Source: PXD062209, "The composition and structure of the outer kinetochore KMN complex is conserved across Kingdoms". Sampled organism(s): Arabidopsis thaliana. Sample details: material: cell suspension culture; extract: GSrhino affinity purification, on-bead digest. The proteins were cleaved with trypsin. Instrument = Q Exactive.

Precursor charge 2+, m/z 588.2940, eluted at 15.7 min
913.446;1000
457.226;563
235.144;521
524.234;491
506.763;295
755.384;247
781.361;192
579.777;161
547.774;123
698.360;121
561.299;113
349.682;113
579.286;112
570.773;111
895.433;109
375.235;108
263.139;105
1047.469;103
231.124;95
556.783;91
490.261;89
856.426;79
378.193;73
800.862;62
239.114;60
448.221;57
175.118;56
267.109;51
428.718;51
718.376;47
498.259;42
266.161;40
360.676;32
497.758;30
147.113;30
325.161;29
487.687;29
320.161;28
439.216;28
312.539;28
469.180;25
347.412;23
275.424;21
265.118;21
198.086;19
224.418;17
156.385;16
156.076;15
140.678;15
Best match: YVGTGHADLSR, very strong
Modifications: none | Chemical formula: C50H78N16O17 | Calculated mass: 1174.5731 Da | Mass error: +0.3 ppm | Explained intensity: 68% | Cleavages seen: 9 of 10 | Precursor neutral mass: 1174.573 Da
Assigned peaks:
913.446;1000 <y9>
457.226;563 <y9++>
235.144;521 <a2>
524.234;491 <none>
506.763;295 <y10++>
755.384;247 <y7>
781.361;192 <none>
579.777;161 <precursor-NH3++>
547.774;123 <none>
698.360;121 <y6>
561.299;113 <y5>
349.682;113 <y6++>
579.286;112 <precursor-H2O++>
570.773;111 <none>
895.433;109 <y9-H2O>
375.235;108 <y3>
263.139;105 <b2>
1047.469;103 <none>
231.124;95 <none>
556.783;91 <none>
490.261;89 <y4>
856.426;79 <y8>
378.193;73 <y7++>
800.862;62 <none>
239.114;60 <none>
448.221;57 <y9-H2O++>
175.118;56 <y1>
267.109;51 <none>
428.718;51 <y8++>
718.376;47 <none>
498.259;42 <none>
266.161;40 <none>
360.676;32 <none>
497.758;30 <y10-H2O++>
147.113;30 <none>
325.161;29 <none>
487.687;29 <none>
320.161;28 <b3>
439.216;28 <none>
312.539;28 <none>
469.180;25 <none>
347.412;23 <none>
275.424;21 <none>
265.118;21 <none>
198.086;19 <none>
224.418;17 <none>
156.385;16 <none>
156.076;15 <none>
140.678;15 <none>